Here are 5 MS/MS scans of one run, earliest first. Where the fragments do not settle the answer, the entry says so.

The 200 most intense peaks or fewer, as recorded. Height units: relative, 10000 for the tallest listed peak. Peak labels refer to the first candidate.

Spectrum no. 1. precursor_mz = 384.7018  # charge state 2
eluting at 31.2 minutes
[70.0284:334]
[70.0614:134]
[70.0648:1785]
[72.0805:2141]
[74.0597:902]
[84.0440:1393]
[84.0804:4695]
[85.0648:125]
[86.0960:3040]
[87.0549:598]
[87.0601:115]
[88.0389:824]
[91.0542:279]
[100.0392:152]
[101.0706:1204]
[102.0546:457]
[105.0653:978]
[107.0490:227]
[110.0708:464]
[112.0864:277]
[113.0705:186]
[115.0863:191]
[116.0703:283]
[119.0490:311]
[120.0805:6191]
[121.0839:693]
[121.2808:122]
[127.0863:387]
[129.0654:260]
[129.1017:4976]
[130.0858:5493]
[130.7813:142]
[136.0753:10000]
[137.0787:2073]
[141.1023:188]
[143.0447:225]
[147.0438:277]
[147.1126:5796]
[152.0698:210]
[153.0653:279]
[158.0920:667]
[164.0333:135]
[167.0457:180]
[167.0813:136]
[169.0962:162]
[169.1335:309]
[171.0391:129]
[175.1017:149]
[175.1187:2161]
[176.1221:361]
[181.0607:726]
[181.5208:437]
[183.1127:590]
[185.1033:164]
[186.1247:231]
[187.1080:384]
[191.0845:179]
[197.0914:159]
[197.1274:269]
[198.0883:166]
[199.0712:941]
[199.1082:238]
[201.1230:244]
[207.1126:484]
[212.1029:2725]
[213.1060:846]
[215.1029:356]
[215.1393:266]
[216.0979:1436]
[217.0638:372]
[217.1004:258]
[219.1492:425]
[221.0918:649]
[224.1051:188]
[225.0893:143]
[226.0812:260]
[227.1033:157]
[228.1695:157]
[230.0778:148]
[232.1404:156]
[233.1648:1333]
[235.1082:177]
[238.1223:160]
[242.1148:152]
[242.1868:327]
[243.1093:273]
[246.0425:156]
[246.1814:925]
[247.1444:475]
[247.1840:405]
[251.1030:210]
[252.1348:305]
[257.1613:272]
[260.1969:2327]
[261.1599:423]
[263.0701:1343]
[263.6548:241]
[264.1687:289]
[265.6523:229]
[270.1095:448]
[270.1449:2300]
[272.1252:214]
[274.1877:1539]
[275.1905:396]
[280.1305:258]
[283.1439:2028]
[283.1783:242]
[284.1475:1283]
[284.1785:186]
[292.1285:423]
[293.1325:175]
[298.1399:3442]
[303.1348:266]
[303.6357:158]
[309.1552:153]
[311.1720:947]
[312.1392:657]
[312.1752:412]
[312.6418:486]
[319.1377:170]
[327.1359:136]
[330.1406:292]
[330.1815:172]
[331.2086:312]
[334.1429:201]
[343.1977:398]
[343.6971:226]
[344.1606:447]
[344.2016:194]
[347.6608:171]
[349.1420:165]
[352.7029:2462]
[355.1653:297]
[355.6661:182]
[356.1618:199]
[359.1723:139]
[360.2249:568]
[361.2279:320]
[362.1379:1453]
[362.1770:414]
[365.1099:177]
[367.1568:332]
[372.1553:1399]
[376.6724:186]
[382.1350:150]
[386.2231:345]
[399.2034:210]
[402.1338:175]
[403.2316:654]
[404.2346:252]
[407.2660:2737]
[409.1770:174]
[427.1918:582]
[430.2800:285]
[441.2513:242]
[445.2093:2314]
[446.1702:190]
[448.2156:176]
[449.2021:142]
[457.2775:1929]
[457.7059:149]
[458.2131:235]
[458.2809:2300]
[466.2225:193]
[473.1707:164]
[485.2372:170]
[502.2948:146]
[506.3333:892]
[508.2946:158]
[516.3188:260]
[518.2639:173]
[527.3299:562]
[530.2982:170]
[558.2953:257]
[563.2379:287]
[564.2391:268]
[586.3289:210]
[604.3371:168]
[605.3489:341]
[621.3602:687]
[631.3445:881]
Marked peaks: -
Peptide call: no confident match

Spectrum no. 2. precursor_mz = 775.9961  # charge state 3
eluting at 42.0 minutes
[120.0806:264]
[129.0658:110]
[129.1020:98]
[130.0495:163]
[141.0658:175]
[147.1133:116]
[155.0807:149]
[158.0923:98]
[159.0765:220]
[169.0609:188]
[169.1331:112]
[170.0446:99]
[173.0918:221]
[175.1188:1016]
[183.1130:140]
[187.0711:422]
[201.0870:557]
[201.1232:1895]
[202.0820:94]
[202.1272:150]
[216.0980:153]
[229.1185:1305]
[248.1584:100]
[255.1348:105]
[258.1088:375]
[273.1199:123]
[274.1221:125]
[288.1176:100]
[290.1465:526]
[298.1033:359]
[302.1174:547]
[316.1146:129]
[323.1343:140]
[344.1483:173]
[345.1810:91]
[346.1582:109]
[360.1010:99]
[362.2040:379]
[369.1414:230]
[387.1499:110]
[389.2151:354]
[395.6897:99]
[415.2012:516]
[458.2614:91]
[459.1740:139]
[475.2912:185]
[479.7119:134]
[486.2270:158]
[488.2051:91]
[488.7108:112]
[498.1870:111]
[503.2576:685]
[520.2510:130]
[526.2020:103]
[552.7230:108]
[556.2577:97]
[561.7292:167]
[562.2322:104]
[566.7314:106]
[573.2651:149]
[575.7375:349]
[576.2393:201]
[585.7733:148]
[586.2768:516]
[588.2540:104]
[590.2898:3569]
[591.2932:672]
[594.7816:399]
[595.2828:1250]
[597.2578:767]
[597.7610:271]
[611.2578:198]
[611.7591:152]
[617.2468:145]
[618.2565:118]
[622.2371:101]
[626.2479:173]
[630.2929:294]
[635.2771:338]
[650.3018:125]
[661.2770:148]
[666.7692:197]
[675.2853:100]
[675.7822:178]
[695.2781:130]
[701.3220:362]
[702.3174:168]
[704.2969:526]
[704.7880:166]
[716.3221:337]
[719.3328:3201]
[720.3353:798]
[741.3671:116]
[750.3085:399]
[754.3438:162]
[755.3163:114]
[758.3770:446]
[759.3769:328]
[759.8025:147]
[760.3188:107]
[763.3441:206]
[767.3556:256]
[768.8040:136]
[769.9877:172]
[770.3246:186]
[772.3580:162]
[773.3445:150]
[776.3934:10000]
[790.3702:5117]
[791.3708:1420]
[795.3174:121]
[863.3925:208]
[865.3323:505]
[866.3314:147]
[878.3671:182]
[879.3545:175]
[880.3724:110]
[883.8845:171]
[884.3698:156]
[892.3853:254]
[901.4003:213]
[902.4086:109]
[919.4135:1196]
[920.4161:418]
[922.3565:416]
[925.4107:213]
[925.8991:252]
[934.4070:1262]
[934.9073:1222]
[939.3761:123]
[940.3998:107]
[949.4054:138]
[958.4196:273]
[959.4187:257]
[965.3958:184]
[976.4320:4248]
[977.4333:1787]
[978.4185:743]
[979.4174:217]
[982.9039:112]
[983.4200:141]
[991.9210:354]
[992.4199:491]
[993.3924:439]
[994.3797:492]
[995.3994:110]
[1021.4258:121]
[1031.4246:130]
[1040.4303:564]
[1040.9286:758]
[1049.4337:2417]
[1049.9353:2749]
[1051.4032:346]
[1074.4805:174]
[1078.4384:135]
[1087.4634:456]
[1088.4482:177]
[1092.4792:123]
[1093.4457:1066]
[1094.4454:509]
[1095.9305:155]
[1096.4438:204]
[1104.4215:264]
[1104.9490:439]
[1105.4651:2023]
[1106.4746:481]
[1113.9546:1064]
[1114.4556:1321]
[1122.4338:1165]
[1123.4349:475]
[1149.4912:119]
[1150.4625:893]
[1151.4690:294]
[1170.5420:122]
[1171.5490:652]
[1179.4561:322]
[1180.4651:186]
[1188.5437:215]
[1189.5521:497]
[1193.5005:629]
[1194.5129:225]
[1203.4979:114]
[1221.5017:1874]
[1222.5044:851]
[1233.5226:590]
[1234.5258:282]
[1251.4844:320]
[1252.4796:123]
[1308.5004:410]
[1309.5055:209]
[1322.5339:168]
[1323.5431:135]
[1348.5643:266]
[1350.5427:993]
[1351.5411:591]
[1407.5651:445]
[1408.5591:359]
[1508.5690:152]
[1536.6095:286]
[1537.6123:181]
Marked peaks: -
Peptide call: unassigned

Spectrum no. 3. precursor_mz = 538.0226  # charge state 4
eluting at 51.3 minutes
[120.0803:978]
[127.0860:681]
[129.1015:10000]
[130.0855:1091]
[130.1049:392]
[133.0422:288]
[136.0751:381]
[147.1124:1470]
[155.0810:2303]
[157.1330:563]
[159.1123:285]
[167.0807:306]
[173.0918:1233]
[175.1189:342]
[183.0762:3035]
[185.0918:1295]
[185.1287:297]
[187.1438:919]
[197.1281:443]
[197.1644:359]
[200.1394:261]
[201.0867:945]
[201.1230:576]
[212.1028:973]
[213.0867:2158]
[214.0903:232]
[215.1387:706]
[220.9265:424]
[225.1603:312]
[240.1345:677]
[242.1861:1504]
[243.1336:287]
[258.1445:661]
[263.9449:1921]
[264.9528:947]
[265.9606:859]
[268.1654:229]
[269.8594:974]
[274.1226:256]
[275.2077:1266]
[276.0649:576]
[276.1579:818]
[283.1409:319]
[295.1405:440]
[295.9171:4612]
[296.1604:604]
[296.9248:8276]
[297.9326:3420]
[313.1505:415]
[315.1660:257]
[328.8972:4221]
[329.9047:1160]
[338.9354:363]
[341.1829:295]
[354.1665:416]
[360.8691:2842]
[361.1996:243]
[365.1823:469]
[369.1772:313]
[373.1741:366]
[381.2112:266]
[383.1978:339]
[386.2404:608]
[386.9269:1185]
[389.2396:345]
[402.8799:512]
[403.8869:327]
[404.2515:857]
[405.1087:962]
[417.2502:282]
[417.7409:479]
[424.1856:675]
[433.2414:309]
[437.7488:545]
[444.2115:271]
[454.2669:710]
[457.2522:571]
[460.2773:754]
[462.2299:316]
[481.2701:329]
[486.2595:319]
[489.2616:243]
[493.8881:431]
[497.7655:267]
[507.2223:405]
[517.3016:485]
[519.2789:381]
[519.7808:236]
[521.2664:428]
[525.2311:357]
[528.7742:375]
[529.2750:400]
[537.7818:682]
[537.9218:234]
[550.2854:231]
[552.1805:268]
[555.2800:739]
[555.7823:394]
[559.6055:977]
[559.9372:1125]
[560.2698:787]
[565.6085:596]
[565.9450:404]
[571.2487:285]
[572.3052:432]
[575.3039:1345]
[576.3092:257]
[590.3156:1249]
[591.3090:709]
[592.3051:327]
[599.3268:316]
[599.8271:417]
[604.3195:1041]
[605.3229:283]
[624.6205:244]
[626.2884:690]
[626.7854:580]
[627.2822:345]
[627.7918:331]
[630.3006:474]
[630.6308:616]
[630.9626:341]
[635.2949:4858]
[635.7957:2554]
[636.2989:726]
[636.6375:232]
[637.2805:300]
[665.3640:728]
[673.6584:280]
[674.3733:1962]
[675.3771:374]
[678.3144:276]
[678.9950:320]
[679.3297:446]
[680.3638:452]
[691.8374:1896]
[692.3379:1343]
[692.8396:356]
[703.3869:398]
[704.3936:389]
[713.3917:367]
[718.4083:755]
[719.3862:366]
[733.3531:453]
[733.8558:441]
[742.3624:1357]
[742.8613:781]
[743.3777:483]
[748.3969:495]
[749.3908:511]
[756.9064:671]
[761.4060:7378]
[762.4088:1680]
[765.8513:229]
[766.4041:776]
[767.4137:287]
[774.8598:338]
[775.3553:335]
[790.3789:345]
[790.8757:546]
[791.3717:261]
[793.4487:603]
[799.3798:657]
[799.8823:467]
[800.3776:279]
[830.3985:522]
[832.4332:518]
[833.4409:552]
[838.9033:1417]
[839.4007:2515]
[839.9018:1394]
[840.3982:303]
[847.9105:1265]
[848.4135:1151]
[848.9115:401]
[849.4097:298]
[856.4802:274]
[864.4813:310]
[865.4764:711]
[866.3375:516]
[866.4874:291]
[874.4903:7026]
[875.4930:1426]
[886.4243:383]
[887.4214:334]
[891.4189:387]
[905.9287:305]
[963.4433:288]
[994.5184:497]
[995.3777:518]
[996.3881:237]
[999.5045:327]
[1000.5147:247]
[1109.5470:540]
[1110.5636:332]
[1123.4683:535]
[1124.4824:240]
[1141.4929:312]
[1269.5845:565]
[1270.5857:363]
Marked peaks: -
Peptide call: no reliable match

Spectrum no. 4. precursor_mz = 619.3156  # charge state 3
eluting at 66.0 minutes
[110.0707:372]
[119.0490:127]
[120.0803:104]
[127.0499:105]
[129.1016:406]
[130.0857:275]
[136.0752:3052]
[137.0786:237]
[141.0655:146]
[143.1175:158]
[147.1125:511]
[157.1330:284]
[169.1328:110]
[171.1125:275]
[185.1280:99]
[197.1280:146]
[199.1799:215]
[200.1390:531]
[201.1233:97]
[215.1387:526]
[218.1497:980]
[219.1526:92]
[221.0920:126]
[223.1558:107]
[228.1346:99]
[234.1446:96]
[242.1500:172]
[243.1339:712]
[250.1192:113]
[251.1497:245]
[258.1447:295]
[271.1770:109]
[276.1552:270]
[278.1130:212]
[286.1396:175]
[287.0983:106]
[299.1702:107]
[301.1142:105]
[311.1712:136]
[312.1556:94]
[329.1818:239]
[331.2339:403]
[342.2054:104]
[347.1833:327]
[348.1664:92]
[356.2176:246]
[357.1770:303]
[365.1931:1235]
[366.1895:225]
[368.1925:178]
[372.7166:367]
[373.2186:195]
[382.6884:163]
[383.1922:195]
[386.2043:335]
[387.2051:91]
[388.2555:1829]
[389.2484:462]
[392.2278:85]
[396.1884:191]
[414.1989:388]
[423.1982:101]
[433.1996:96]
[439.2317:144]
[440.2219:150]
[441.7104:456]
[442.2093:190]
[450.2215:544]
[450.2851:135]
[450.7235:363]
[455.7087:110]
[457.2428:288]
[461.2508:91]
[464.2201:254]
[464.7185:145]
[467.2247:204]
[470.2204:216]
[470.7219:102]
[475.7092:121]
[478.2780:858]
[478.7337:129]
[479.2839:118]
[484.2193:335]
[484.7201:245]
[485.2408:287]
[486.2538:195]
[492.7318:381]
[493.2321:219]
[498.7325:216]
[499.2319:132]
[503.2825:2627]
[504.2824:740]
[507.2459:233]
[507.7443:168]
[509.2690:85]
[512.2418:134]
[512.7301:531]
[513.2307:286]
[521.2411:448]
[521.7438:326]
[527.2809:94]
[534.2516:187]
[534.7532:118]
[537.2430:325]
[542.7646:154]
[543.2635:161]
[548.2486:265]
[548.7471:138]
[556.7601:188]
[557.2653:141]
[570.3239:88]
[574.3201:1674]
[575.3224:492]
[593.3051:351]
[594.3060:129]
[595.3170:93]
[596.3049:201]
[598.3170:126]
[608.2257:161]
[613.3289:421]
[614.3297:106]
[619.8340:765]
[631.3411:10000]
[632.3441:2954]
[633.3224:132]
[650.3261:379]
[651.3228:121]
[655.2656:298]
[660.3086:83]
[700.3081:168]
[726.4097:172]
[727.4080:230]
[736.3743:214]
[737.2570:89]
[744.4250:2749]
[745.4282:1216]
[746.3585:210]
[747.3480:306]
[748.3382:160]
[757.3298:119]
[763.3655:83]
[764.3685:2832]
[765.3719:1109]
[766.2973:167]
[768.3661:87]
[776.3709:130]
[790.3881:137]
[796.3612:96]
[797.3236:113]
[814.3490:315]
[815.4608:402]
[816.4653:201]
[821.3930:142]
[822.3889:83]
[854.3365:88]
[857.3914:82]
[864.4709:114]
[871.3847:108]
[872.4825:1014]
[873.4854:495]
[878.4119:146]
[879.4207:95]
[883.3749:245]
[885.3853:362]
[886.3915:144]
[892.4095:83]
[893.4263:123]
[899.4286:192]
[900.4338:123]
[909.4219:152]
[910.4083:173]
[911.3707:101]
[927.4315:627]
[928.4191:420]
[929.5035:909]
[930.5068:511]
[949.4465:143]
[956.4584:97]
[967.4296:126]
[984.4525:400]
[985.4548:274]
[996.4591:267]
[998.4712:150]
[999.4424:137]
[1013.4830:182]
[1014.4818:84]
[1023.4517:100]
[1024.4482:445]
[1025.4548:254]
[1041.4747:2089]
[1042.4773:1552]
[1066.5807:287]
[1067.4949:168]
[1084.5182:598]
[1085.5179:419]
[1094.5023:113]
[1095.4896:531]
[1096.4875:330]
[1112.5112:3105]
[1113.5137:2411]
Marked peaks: -
Peptide call: unassigned

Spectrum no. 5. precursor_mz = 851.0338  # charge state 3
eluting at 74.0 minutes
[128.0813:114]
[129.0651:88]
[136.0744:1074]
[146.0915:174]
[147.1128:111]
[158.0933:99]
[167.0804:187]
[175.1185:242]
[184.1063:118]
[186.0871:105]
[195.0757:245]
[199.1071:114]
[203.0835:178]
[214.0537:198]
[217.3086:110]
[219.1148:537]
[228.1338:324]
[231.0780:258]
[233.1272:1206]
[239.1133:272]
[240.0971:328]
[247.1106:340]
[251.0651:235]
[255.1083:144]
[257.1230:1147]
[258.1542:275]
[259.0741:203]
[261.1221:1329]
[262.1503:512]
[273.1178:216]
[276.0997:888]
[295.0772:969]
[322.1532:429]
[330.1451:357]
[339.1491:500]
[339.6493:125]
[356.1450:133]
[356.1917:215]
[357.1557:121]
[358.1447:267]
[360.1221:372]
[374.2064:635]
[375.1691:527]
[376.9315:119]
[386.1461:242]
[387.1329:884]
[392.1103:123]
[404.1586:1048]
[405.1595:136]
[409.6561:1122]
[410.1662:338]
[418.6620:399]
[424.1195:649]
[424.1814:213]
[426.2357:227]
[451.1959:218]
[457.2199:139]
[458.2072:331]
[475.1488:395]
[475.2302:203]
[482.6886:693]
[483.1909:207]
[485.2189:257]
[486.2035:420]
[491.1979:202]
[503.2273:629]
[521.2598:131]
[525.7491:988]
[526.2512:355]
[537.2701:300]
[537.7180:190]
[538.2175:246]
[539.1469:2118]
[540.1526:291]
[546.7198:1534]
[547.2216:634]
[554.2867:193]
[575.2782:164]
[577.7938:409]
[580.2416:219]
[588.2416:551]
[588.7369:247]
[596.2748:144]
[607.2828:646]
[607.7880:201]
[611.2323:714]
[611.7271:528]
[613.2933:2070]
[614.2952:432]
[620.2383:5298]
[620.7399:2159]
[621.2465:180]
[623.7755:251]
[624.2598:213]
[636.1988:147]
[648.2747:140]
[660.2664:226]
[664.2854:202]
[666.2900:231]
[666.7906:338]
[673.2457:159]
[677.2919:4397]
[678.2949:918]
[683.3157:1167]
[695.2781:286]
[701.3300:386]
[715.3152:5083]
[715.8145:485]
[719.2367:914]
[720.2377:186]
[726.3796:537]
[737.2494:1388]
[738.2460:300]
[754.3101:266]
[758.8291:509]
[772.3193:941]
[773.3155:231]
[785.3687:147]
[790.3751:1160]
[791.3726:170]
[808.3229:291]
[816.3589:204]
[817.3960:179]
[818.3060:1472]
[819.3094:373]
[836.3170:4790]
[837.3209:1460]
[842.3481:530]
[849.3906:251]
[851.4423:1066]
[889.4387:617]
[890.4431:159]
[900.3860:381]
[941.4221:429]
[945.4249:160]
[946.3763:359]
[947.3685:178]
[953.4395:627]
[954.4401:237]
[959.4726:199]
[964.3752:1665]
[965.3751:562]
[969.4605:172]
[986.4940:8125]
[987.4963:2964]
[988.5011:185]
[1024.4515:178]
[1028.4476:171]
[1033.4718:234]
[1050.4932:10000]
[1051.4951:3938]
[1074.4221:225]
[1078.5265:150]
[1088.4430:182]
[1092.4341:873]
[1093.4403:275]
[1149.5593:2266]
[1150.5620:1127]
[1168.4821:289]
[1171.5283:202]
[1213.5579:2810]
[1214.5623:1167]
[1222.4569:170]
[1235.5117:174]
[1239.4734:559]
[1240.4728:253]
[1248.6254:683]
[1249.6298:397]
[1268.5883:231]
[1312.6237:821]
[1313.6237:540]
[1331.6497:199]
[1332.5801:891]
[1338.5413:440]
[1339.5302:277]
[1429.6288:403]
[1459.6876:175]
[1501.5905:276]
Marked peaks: -
Peptide call: unassigned
Several fragments fit a peptide of similar m/z: GQSPPFM(+15.99)VFAC(+57.02)SDSR (2+, m/z 851.37): y1 175.1185, b2 186.0871, y2 262.1503, b3 273.1178, b6 614.2952, y6 695.2781, y7 842.3481, y9 1088.4430, y10 1235.5117, y11 1332.5801, y12 1429.6288

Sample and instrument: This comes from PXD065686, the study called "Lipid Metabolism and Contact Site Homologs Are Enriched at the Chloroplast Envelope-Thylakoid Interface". The sample comes from Lathyrus oleraceus. The sample: material: chloroplast membrane fraction; extract: sucrose gradient membrane fraction, in-gel tryptic digest. The digestion used trypsin. Analysis was carried out on Orbitrap Eclipse.